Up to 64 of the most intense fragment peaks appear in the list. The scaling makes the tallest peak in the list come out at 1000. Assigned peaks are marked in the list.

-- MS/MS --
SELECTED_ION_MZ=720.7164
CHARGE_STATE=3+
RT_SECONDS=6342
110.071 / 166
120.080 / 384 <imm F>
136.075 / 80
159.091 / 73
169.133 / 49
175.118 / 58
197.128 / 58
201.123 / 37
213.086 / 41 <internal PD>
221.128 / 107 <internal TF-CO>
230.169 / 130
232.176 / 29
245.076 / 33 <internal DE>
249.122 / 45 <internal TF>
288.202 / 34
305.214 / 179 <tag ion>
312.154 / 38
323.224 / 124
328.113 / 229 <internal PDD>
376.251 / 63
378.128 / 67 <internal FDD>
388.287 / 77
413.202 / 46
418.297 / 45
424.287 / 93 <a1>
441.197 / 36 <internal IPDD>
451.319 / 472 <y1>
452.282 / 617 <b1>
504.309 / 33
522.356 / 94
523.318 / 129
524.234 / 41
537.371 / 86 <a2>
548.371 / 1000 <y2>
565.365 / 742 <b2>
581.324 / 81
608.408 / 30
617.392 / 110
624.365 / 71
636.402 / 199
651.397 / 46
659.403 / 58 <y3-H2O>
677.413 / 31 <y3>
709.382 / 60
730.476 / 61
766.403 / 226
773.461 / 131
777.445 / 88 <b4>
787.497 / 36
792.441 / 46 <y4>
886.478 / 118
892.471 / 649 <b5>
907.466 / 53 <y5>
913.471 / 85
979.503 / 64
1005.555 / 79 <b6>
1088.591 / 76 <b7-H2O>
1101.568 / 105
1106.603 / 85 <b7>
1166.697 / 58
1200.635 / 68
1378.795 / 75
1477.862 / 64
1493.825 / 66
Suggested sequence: (tmtpro)-FIPDDITFDDEPK(tmtpro)
Estimated probability: 0.99
Calculated monoisotopic mass: 2159.1283 Da
Error: -0.5 ppm
Share of listed intensity explained: 63%
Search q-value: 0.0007
Protein: ESF1 homolog (Esf1, Q3V1V3)
Protein positions: 463-475
Protein's organism: Mus musculus
Stretches of unproven order: P3-D4
Further peaks fit a co-eluting peptide: (tmtpro)-AFIHWVSQPLVC(cam)EIR/3 at m/z 720.40, with y1 = 175.118; y2 = 288.202; b2 = 523.318; b3 = 636.402; b4 = 773.461; y7 = 886.478; y9 = 1101.568; y10 = 1200.635

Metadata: The sample analysed here came from Mus musculus. Conditions of this sample: material: chondrocytes; extract: total protein (unenriched); fraction: 11. Proteins were cut into peptides with trypsin. MS used: Orbitrap Fusion Lumos.